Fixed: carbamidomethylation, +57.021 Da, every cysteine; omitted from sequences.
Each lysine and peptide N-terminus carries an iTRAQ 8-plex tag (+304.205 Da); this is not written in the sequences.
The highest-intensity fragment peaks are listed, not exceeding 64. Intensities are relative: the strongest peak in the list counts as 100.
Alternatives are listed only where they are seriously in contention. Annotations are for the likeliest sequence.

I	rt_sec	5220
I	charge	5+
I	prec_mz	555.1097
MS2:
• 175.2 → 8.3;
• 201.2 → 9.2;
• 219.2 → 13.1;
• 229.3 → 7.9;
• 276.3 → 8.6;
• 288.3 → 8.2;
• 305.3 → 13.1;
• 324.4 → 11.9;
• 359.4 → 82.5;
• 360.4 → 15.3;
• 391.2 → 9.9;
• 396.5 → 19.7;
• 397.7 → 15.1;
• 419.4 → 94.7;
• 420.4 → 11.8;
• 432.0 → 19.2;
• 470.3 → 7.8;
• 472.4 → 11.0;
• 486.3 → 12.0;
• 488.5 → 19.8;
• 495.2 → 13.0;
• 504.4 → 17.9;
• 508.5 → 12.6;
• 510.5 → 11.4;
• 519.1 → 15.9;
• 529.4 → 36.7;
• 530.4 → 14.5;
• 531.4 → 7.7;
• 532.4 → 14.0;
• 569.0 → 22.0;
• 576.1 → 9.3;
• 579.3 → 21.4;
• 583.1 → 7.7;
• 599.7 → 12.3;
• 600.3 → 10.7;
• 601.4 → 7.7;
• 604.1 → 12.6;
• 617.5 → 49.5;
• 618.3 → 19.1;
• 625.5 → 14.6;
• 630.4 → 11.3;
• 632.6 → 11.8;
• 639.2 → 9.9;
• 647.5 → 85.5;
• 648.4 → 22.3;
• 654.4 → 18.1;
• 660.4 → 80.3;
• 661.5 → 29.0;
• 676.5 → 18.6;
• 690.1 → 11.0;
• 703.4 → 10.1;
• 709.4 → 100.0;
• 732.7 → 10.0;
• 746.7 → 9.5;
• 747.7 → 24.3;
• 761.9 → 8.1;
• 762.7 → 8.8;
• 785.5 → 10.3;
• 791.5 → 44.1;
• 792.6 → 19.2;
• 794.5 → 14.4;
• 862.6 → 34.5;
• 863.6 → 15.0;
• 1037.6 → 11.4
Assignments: 175.2 (y1), 288.3 (y2), 359.4 (y3), 472.4 (y4), 529.4 (y5), 676.5 (y6), 791.5 (y7), 396.5 (y7(2+)), 862.6 (y8), 432.0 (y8(2+)), 488.5 (y9(2+)), 470.3 (y10(3+)), 617.5 (y14(3+)), 660.4 (y15(3+)), 709.4 (y16(3+)), 785.5 (y18(3+)), 419.4 (b1), 532.4 (b2), 647.5 (b3), 794.5 (b4), 1037.6 (b6), 630.4 (b3-NH3), 504.4 (a2), 360.4 (y3 M+1), 420.4 (b1 M+1), 530.4 (y5 M+1), 648.4 (b3 M+1), 792.6 (y7 M+1), 863.6 (y8 M+1)
Leading candidate: NLDFQDVLDKLADM[+15.9949]GIAIR - firm
Chemical formula: C108[13C]14H203N31[15N]2O37S; Calculated monoisotopic mass: 2770.5149 Da; Cleavages seen: 16 of 18; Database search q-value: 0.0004; Precursor neutral mass: 2770.512 Da

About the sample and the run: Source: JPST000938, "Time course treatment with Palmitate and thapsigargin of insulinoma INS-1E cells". The origin of the sample is Rattus rattus. Conditions of this sample: material: INS-1E insulinoma cells; strain: INS-1E. Digestion of the proteins employed trypsin. Instrument = LTQ Orbitrap Velos; fragmentation = CID. Fragments were measured at unit resolution, so match them within 0.5 m/z.